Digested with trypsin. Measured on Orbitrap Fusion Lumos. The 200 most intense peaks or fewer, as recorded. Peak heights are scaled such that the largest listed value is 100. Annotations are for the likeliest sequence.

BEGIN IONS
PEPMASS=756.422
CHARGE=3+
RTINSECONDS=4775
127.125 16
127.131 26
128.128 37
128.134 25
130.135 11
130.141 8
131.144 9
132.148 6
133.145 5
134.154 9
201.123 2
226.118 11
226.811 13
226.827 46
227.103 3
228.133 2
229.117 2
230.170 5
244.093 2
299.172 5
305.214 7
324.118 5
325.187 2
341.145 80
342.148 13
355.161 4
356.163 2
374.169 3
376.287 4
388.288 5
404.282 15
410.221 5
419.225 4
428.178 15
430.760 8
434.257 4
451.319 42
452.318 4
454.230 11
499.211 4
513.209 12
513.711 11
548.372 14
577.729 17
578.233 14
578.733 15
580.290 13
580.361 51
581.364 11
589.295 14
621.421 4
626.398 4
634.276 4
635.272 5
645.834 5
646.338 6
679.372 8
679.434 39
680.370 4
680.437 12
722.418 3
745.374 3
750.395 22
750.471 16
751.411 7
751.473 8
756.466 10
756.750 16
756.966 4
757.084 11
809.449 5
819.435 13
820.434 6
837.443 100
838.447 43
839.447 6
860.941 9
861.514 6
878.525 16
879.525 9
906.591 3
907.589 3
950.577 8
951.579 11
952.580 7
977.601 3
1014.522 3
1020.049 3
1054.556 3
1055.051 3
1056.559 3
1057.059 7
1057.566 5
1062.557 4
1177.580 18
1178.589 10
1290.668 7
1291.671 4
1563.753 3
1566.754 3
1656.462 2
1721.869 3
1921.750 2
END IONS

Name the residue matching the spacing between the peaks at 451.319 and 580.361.
The distance between the peaks is 129.042, which fits the residue mass of glutamate (E), 129.043.

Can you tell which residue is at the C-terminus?
Lysine, i.e. K.

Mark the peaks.
y1 +K(+304.21) 451.319, y2 +E 580.361, y3 +V 679.434, y4 +A 750.471, y5 +Q 878.525, y6 +V 977.601, b1 +(+304.21)-V 404.282, b4 +MGS 679.372, b6 +AS 837.443, b8 +PQ 1062.557, b9 +D 1177.580, b10 +L 1290.668, y5-H2O++ 430.760, b6-H2O 819.435, a1 376.287, a6 809.449, internal-DL-CO 201.123, internal-PQ 226.118, internal-VQ 228.133, internal-DL 229.117, internal-QD 244.093, internal-VQA 299.172, internal-PQD 341.145, internal-SPQD 428.178, internal-PQDL 454.230, intact tag 305.214, tag reporter 127.125, tag reporter 127.131, tag reporter 128.128, tag reporter 128.134, tag reporter 130.135, tag reporter 130.141, tag reporter 131.144, tag reporter 132.148, tag reporter 133.145, tag reporter 134.154, internal-PQD isotope 342.148, y1 isotope 452.318, y2 isotope 581.364, b4 isotope 680.370, y3 isotope 680.437, y4 isotope 751.473, b6-H2O isotope 820.434, b6 isotope 838.447, b6 2nd isotope 839.447, y5 isotope 879.525, b9 isotope 1178.589, b10 isotope 1291.671

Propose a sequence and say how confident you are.
(+304.21)-VMGSASPQDLVQAVEK(+304.21) (99%)

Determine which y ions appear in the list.
y1, y2, y3, y4, y5 and y6.

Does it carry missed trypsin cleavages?
Missed sites: 0.

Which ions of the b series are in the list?
b1, b4, b6, b8, b9 and b10.